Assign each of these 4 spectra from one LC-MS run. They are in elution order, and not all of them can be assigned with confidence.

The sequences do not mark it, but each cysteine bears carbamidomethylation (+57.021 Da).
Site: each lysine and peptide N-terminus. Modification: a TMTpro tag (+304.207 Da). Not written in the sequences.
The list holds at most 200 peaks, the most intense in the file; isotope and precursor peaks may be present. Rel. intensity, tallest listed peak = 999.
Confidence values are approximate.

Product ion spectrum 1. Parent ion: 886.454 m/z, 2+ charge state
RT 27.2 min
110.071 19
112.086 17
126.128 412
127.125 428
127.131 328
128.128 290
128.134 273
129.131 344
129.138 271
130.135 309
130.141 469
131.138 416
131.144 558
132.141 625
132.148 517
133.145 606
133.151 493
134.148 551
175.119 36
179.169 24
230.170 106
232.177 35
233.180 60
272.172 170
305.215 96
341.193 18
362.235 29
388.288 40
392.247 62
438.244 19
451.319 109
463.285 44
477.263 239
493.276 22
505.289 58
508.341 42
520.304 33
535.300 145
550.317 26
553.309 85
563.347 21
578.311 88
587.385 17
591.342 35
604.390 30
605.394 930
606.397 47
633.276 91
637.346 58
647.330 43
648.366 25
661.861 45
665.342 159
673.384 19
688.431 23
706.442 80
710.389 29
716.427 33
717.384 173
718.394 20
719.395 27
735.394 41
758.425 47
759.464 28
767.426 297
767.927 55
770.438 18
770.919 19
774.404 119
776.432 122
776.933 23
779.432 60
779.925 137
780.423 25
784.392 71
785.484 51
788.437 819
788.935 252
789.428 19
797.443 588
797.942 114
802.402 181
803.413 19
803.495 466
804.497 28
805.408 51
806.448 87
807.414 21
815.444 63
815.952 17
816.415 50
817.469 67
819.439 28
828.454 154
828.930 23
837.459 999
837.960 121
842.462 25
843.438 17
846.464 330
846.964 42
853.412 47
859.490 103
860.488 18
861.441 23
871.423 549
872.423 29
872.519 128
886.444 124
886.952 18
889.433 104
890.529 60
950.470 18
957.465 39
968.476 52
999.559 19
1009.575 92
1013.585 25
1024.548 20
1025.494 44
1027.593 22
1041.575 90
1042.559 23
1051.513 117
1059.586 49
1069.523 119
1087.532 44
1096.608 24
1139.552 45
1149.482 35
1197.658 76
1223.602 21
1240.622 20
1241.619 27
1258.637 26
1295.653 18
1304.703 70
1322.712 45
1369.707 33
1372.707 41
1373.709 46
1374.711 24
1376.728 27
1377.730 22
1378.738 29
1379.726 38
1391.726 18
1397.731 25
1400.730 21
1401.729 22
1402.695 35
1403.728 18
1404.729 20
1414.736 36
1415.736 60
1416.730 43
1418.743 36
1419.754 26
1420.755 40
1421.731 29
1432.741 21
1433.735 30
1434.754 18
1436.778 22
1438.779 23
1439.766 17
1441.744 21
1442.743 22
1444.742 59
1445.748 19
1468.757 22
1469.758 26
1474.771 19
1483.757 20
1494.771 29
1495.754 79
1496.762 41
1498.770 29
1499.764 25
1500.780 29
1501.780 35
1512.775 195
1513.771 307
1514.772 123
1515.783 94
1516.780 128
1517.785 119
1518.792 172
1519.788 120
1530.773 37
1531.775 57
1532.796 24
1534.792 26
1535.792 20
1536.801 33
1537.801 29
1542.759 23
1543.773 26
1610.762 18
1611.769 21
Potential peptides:
* GDTSHS[Phospho]PTPGK	90%
Chemical formula: C60[13C]14H121N16[15N]4O27P
Monoisotopic mass: 1770.8799 Da
Share of listed intensity explained: 57%
Residues whose order the peaks leave open: none
Explained peaks:
immonium H 110.071
tag reporter 126.128
tag reporter 127.125
tag reporter 127.131
tag reporter 128.128
tag reporter 128.134
tag reporter 129.131
tag reporter 129.138
tag reporter 130.135
tag reporter 130.141
tag reporter 131.138
tag reporter 131.144
tag reporter 132.141
tag reporter 132.148
tag reporter 133.145
tag reporter 133.151
tag reporter 134.148
intact tag 305.215
b1 362.235
y1 451.319
b2 477.263
y7-H3PO4^2+ 505.289
y2 508.341
a3 550.317
b3 578.311
y3-H2O 587.385
y3 605.394
y3 M+1 606.397
a4 637.346
b4-H2O 647.330
b4 665.342
y4-H2O 688.431
y4 706.442
a5 774.404
b5-H2O 784.392
y5-H2O 785.484
b5 802.402
y5 803.495
y5 M+1 804.497
parent-H3PO4^2+ 837.459
parent-H3PO4^2+ M+1 837.960
b6-H3PO4 871.423
b6-H3PO4 M+1 872.423
y6-H3PO4 872.519
parent^2+ 886.444
parent^2+ M+1 886.952
b7-H3PO4 968.476
y7-H3PO4 1009.575
b8-H3PO4 1069.523
y8-H3PO4 1096.608
b8-H2O 1149.482
y9-H3PO4 1197.658
b10-H3PO4 1223.602

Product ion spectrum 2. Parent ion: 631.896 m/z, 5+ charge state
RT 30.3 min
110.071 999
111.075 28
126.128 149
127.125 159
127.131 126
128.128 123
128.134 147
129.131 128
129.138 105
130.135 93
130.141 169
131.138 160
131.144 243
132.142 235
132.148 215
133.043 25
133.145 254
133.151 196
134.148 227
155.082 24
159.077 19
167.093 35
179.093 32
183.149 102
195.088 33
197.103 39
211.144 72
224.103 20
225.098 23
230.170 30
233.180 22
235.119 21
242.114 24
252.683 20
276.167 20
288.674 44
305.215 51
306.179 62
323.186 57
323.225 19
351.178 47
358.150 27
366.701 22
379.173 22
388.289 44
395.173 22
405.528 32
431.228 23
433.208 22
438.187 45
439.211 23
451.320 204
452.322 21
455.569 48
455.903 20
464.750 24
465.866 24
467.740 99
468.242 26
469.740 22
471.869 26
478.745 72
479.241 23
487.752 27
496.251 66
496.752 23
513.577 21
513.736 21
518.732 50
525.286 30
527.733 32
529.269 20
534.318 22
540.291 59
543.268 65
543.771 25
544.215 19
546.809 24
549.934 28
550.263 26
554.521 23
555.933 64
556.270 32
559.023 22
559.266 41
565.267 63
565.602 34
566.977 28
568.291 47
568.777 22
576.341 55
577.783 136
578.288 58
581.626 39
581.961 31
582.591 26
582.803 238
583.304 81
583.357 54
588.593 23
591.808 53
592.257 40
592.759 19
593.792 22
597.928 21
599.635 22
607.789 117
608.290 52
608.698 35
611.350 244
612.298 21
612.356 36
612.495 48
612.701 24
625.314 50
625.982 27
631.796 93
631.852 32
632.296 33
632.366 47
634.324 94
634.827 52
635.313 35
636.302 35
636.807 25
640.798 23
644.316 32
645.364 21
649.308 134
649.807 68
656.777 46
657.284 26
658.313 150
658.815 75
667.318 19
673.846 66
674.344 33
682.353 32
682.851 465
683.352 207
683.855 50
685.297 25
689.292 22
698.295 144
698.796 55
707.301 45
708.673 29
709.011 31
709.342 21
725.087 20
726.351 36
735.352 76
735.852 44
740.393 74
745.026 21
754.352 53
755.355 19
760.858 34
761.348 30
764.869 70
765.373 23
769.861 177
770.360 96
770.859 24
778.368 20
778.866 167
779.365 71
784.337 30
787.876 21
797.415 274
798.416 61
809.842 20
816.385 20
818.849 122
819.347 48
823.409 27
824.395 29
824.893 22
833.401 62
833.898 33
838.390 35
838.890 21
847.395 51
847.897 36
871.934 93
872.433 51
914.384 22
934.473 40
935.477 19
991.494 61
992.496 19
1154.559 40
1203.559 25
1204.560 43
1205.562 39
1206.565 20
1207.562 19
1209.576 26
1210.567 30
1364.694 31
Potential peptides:
* RDS[Phospho]SSHEETPGSHPLYGHGECK	75%
* RDSS[Phospho]SHEETPGSHPLYGHGECK	15%
* RDSSS[Phospho]HEETPGSHPLYGHGECK	10%
Same sequence; the site is what is uncertain.
Explained peaks for the leading candidate:
immonium H 110.071
immonium H M+1 111.075
tag reporter 126.128
tag reporter 127.125
tag reporter 127.131
tag reporter 128.128
tag reporter 128.134
tag reporter 129.131
tag reporter 129.138
tag reporter 130.135
tag reporter 130.141
tag reporter 131.138
tag reporter 131.144
tag reporter 132.142
tag reporter 132.148
immonium C(cam) 133.043
tag reporter 133.145
tag reporter 133.151
tag reporter 134.148
internal-PG 155.082
internal-GH-CO 167.093
internal-PL-CO 183.149
internal-GH 195.088
internal-SH-CO 197.103
internal-PL 211.144
internal-PGS-H2O 224.103
internal-SH 225.098
internal-HP 235.119
internal-PGS 242.114
b2^2+ 288.674
intact tag 305.215
y2^2+ 306.179
b3-H3PO4^2+ 323.186
internal-YGH 358.150
b4-H3PO4^2+ 366.701
internal-PGSH 379.173
b7^3+ 395.173
internal-PLYG 431.228
b8^3+ 438.187
y1 451.320
y1 M+1 452.322
y9^3+ 455.569
y9^3+ M+1 455.903
y5^2+ 467.740
y5^2+ M+1 468.242
b9^3+ 471.869
b6-H3PO4^2+ 478.745
y6^2+ 496.251
y6^2+ M+1 496.752
b6-H2O^2+ 518.732
b6^2+ 527.733
b7-H3PO4^2+ 543.268
b7-H3PO4^2+ M+1 543.771
internal-PLYGH 568.291
y7-H2O^2+ 568.777
b2 576.341
y7^2+ 577.783
y7^2+ M+1 578.288
y13^3+ 581.626
y13^3+ M+1 581.961
b7^2+ 592.257
b7^2+ M+1 592.759
b13^3+ 597.928
b8-H3PO4^2+ 607.789
b8-H3PO4^2+ M+1 608.290
y2 611.350
parent-H3PO4^5+ 612.298
y2 M+1 612.356
parent-H3PO4^5+ M+1 612.495
parent-H3PO4^5+ M+2 612.701
y8-H2O^2+ 625.314
y8^2+ 634.324
y8^2+ M+1 634.827
b3-H3PO4 645.364
b8^2+ 656.777
b8^2+ M+1 657.284
y9-H2O^2+ 673.846
y9-H2O^2+ M+1 674.344
y9^2+ 682.851
y9^2+ M+1 683.352
y9^2+ M+2 683.855
b9-H2O^2+ 698.295
b9-H2O^2+ M+1 698.796
b9^2+ 707.301
b11-H3PO4^2+ 735.352
b11-H3PO4^2+ M+1 735.852
y3 740.393
b12-H3PO4^2+ 778.866
b12-H3PO4^2+ M+1 779.365
b11^2+ 784.337
y4 797.415
y4 M+1 798.416
b12-H2O^2+ 818.849
b12-H2O^2+ M+1 819.347
y12^2+ 823.409
b13-H3PO4^2+ 847.395
b13-H3PO4^2+ M+1 847.897
y13^2+ 871.934
y13^2+ M+1 872.433
y5 934.473
y5 M+1 935.477
y6 991.494
y6 M+1 992.496
y7 1154.559
y9 1364.694

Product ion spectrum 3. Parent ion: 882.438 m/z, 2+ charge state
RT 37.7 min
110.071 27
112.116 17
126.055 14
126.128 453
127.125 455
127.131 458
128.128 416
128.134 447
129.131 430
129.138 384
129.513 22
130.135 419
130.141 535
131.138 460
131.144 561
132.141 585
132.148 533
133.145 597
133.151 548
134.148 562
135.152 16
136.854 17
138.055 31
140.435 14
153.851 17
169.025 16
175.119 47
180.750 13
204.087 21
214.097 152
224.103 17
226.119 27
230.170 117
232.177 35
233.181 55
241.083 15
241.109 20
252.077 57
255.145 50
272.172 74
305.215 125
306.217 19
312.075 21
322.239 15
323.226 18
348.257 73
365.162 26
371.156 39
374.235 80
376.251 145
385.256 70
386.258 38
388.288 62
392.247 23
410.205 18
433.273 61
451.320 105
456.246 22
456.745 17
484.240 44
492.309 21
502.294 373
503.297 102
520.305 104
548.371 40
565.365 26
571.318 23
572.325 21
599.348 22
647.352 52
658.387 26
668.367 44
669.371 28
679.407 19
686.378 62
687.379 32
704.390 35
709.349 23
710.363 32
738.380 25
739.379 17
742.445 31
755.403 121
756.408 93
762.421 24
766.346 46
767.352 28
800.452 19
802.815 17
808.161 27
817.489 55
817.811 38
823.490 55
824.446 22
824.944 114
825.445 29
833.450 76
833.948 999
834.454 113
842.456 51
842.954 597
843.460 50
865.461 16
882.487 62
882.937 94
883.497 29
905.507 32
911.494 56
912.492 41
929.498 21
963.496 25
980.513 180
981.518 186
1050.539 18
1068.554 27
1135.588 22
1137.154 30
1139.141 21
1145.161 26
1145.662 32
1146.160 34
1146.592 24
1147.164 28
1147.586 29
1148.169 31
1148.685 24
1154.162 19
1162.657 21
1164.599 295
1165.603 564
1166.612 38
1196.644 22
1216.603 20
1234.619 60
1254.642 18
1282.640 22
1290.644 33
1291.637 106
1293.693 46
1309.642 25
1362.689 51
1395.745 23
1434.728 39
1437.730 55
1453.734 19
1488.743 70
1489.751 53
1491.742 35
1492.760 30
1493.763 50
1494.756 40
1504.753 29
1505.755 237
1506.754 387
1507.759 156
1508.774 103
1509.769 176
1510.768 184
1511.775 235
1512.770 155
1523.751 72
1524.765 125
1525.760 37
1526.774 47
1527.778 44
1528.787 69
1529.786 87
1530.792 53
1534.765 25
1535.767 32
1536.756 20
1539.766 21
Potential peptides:
* AGS[Phospho]PSPQPSGELPR	98%
Chemical formula: C66[13C]7H120N19[15N]2O27P
Monoisotopic mass: 1762.8576 Da
Share of listed intensity explained: 57%
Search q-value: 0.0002
Residues whose order the peaks leave open: P4-S5, P6-Q7, P8-S9, G10-E11
Explained peaks:
tag reporter 126.128
tag reporter 127.125
tag reporter 127.131
tag reporter 128.128
tag reporter 128.134
tag reporter 129.131
tag reporter 129.138
tag reporter 130.135
tag reporter 130.141
tag reporter 131.138
tag reporter 131.144
tag reporter 132.141
tag reporter 132.148
tag reporter 133.145
tag reporter 133.151
tag reporter 134.148
tag reporter 135.152
y1 175.119
y2-NH3 255.145
y2 272.172
intact tag 305.215
intact tag M+1 306.217
a1 348.257
internal-PSGE 371.156
b1 376.251
y3 385.256
y3 M+1 386.258
internal-PSPQ 410.205
b2 433.273
internal-PSGEL 484.240
b3-H3PO4 502.294
b3-H3PO4 M+1 503.297
y5 571.318
b4-H3PO4 599.348
b5-H3PO4 686.378
b5-H3PO4 M+1 687.379
y7-NH3 738.380
y7-NH3 M+1 739.379
y7 755.403
y7 M+1 756.408
b5-H2O 766.346
b5-H2O M+1 767.352
parent-H3PO4^2+ 833.450
b7-H3PO4 911.494
b7-H3PO4 M+1 912.492
y9-NH3 963.496
y9 980.513
y9 M+1 981.518
y11-H2O 1146.592
y11-H2O M+1 1147.586
y11 1164.599
y13-H3PO4 1290.644

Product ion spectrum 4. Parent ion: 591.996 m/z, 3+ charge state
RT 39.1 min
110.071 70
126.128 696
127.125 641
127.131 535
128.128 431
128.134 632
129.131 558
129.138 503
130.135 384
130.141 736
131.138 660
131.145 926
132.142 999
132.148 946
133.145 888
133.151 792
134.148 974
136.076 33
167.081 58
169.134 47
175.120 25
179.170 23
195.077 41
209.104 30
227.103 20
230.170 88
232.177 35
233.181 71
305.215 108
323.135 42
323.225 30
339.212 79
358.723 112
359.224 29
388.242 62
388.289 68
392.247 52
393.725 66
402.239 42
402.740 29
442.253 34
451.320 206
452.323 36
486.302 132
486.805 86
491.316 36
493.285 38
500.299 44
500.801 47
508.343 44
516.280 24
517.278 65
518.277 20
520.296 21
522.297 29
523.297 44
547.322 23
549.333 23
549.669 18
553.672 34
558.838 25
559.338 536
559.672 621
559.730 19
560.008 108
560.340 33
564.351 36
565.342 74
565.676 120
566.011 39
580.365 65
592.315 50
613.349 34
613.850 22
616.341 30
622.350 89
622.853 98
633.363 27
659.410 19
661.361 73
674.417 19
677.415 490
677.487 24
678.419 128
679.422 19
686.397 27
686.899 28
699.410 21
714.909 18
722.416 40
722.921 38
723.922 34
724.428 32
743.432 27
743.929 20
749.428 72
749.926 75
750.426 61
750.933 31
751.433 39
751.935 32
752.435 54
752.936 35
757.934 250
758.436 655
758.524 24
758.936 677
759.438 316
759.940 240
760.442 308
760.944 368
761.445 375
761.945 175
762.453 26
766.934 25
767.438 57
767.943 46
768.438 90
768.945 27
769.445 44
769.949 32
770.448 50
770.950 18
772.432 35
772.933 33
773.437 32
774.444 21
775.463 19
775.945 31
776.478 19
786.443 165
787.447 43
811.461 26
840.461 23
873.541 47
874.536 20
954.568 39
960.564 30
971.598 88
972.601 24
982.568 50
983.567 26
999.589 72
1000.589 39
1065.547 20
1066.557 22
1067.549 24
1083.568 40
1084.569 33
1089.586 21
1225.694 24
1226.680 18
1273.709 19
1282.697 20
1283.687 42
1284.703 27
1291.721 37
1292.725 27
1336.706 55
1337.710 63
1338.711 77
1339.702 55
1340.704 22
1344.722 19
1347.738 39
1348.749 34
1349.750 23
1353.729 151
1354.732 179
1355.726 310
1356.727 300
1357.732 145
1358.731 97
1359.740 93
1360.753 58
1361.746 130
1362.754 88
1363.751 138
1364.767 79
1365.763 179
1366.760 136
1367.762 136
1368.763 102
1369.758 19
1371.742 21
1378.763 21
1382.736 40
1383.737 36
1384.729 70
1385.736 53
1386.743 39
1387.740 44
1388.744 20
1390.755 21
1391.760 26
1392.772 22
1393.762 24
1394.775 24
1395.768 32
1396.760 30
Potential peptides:
* SVS[Phospho]RSPVPEK	98%
Chemical formula: C62[13C]14H131N16[15N]4O25P
Monoisotopic mass: 1772.9683 Da
Share of listed intensity explained: 57%
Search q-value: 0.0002
Residues whose order the peaks leave open: none
Explained peaks:
tag reporter 126.128
tag reporter 127.125
tag reporter 127.131
tag reporter 128.128
tag reporter 128.134
tag reporter 129.131
tag reporter 129.138
tag reporter 130.135
tag reporter 130.141
tag reporter 131.138
tag reporter 131.145
tag reporter 132.142
tag reporter 132.148
tag reporter 133.145
tag reporter 133.151
tag reporter 134.148
intact tag 305.215
y3^2+ 339.212
b4-H3PO4^2+ 358.723
b4-H3PO4^2+ M+1 359.224
b1 392.247
b5-H3PO4^2+ 402.239
b5-H3PO4^2+ M+1 402.740
y1 451.320
y1 M+1 452.323
b2 491.316
b7-H3PO4^2+ 500.299
b7-H3PO4^2+ M+1 500.801
y7^2+ 558.838
parent-H3PO4^3+ 559.338
parent-H3PO4^3+ M+1 559.672
parent-H3PO4^3+ M+2 560.008
parent-H3PO4^3+ M+3 560.340
y2 580.365
b9-H3PO4^2+ 613.349
b9-H3PO4^2+ M+1 613.850
y3-H2O 659.410
y3 677.415
y3 M+1 678.419
y3 M+2 679.422
y4 776.478
y5 873.541
y5 M+1 874.536
y6 960.564
b7-H3PO4 999.589
b7-H3PO4 M+1 1000.589
b9-H3PO4 1225.694
y9 1382.736
y9 M+1 1383.737

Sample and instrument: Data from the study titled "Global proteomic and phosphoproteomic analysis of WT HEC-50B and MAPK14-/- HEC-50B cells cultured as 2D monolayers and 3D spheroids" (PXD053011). Derived from Homo sapiens. The study asks how 3D spheroid culture, which mimics malignant peritoneal effusion, changes the proteome and phosphoproteome of high grade endometrial carcinoma cells, and whether the kinase MAPK14 (p38a) is needed for these changes. Wild type and MAPK14 knockout HEC-50B cells were grown as 2D monolayers or 3D spheroids for 12 days in biological triplicate, then TMTpro 16plex labelled and pooled. These runs are the phosphopeptide-enriched fractions of the pooled plex. Recorded for this sample: strain: HEC-50B; material: cells; time: 12 days culture; extract: phosphopeptides (Fe-NTA enrichment); mixed conditions: wild type and MAPK14 knockout, 2D monolayer and 3D spheroid; fraction: 4. The digesting enzyme was trypsin. The fragmentation method was HCD, and the measurements were made on Orbitrap Exploris 480.